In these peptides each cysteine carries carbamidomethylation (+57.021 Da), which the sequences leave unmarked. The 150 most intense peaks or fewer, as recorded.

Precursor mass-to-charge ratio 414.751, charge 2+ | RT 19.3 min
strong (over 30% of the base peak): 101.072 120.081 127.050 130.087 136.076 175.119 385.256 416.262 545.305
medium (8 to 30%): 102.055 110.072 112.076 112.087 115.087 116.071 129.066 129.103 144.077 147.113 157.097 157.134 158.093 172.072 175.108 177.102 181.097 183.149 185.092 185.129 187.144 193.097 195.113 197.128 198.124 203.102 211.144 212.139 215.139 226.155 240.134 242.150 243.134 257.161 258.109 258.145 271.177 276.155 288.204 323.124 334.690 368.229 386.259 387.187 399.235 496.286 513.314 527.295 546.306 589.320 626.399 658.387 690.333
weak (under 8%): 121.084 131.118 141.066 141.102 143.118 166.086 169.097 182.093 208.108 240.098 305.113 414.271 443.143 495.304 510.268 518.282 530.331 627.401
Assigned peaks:
  101.072 imm Q
  112.087 imm R-NH3
  158.093 y1-NH3
  175.108 a2
  175.119 y1
  185.092 b2-H2O
  203.102 b2
  257.161 y4++
  271.177 y2-NH3
  288.204 y2
  368.229 y3-NH3
  385.256 y3
  386.259 y3 M+1
  495.304 y4-H2O
  496.286 y4-NH3
  513.314 y4
  626.399 y5
  627.401 y5 M+1
Putative peptide: TTLQPLR
Reliability: 0.99
Chemical formula: C36H65N11O11 | Calculated mass: 827.4865 Da | Backbone bonds with an ion: 5 of 6 | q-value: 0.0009 | Protein: Fibronectin (Fn1, P11276) | Location: 1082-1088 | Observed mass: 827.487 Da | Residues whose order the peaks leave open: none

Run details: Derived from Mus musculus. The study asks how the tendon lineage factor scleraxis modulates tendon cell activity during growth. Plantaris tendons from wild type and scleraxis mutant mice were collected after 7 and 14 days of mechanical overload (n=4 per group) and analysed by label-free proteomics. Experimental condition: material: plantaris tendon; genotype: wild type; treatment: mechanical overload; time: 7 days overload; extract: 4 M guanidine-HCl soluble fraction. The sample was digested using trypsin. Instrument: Q Exactive.